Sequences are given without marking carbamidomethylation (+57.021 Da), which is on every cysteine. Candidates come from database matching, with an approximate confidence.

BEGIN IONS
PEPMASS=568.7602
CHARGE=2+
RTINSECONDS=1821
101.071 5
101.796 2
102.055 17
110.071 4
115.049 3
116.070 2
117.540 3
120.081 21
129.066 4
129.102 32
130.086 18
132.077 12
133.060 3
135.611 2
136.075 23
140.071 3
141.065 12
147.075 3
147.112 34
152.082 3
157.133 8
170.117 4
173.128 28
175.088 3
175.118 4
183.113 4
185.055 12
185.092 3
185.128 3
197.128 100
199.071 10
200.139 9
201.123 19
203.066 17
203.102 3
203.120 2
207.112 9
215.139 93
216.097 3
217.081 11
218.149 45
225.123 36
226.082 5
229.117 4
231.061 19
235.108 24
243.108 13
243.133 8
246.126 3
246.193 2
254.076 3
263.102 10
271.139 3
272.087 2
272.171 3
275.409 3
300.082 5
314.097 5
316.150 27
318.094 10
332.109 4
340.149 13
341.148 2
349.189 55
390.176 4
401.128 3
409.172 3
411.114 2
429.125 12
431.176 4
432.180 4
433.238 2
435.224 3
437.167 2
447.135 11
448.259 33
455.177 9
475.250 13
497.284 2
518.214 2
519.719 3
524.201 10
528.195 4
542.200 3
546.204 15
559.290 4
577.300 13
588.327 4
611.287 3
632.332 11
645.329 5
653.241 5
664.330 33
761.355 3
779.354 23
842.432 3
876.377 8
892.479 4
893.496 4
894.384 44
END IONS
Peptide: ELDDSEVMAK (firm, 99%)
Calculated monoisotopic mass: 1135.5067 Da; Mass error: -0.8 ppm; Bond coverage: 8 of 9; Order not shown by the fragments: E1-L2
Ion assignments:
* 147.112 = y1+
* 218.149 = y2+
* 349.189 = y3+
* 448.259 = y4+
* 577.300 = y5+
* 664.330 = y6+
* 779.354 = y7+
* 894.384 = y8+
* 243.133 = b2+
* 129.102 = y1-H2O+
* 130.086 = y1-NH3+
* 200.139 = y2-H2O+
* 201.123 = y2-NH3+
* 559.290 = y5-H2O+
* 761.355 = y7-H2O+
* 876.377 = y8-H2O+
* 225.123 = b2-H2O+
* 340.149 = b3-H2O+
* 455.177 = b4-H2O+
* 102.055 = a1+
* 215.139 = a2+
* 185.055 = internal DS-H2O
* 199.071 = internal SE-H2O
* 203.066 = internal DS
* 217.081 = internal SE
* 229.117 = internal LD
* 231.061 = internal DD
* 300.082 = internal DDS-H2O
* 314.097 = internal DSE-H2O
* 316.150 = internal SEV
* 318.094 = internal DDS
* 332.109 = internal DSE
* 431.176 = internal LDDS
* 447.135 = internal DDSE

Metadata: Peptides were produced with trypsin as the protease. The mass spectrometer was Q Exactive.